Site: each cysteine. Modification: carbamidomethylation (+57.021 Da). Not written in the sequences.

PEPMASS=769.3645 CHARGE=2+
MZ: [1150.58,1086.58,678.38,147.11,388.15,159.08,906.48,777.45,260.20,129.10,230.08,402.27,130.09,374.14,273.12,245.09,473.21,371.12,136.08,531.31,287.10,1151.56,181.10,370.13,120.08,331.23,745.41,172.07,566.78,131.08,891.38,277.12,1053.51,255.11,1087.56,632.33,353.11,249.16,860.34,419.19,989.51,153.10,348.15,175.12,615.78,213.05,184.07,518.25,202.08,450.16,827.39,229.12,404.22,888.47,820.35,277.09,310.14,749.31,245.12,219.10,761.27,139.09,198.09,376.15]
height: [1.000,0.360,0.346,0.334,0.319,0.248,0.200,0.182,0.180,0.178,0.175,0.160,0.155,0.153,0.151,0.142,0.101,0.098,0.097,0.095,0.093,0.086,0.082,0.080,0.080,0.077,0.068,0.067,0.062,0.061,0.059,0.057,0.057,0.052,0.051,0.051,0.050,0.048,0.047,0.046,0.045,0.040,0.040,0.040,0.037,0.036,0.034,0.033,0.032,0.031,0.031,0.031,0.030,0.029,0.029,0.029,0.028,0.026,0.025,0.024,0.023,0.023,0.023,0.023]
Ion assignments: 147.11 y1+ +K, 260.20 y2+ +L, 331.23 y3+ +A, 402.27 y4+ +A, 531.31 y5+ +E, 678.38 y6+ +F, 777.45 y7+ +V, 906.48 y8+ +E, 1053.51 y9+ +M(ox), 1150.58 y10+ +P, 159.08 b2+ +TG, 273.12 b3+ +N, 388.15 b4+ +D, 761.27 b7+ +PM(ox)E, 860.34 b8+ +V, 129.10 y1-H2O+, 130.09 y1-NH3+, 888.47 y8-H2O+, 518.25 y9-H2O++, 1086.58 y10-CH4SO+, 566.78 y10-H2O++, 255.11 b3-H2O+, 370.13 b4-H2O+, 371.12 b4-NH3+, 131.08 a2+, 245.12 a3+, 172.07 int(GN), 202.08 int(ND-CO), 229.12 int(EV), 230.08 int(ND), 245.09 int(PM(ox)), 277.09 int(M(ox)E), 277.12 int(FE), 287.10 int(GND), 348.15 int(FEA), 374.14 int(PM(ox)E), 376.15 int(M(ox)EV), 419.19 int(FEAA), 473.21 int(PM(ox)EV), 120.08 imm(F)
Top hit: TGNDPM(ox)EVFEAALK (99%)
PTMs: oxidation on M6 | Calculated mass: 1536.7130 Da | Error: +0.9 ppm | Explained intensity: 84% | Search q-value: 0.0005 | Order not shown by the fragments: T1-G2

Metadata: Proteins were cut into peptides with trypsin. The mass spectrometer was Q Exactive. Peaks come from MaxQuant's processed lists, in which most multiply charged fragments are given as 1+.